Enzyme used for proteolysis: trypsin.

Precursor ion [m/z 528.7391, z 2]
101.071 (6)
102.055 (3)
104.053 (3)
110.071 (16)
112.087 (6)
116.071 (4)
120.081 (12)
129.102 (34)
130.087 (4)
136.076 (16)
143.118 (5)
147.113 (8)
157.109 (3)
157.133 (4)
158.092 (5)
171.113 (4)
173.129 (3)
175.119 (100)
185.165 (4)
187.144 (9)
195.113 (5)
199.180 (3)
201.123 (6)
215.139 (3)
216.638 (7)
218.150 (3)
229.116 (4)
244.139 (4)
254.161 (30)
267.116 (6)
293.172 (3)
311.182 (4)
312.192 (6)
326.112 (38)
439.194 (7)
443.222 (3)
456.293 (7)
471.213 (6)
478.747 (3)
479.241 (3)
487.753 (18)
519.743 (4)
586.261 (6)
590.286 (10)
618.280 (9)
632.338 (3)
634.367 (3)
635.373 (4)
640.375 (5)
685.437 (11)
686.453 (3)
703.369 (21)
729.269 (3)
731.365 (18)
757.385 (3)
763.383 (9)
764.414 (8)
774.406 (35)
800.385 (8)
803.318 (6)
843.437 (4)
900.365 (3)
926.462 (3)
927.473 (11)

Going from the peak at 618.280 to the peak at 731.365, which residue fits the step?
The gap comes to 113.085. The residue that fits is leucine or isoleucine (L/I), residue mass 113.084.

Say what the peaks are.
175.119 (y1) | 326.112 (y2) | 439.194 (y3) | 586.261 (y4) | 803.318 (y6) | 900.365 (y7) | 254.161 (b2) | 311.182 (b3) | 471.213 (b4) | 618.280 (b5) | 731.365 (b6) | 157.109 (y1-H2O) | 158.092 (y1-NH3) | 729.269 (y5-NH3) | 293.172 (b3-H2O) | 590.286 (a5) | 703.369 (a6) | 112.087 (Imm-R-NH3) | 120.081 (Imm-F)

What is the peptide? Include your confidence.
  RPGC[+57.0215]FLC[+47.9847]R [0.90]

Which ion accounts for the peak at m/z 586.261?
The signal at m/z 586.261 corresponds to y4, namely the last 4 residues (FLCR), charge 1+.

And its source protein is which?
Peroxiredoxin-like 2A (Prxl2a, Q9CYH2), residues 71 to 78.

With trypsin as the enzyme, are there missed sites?
Zero missed sites.

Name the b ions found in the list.
b2, b3, b4, b5 and b6.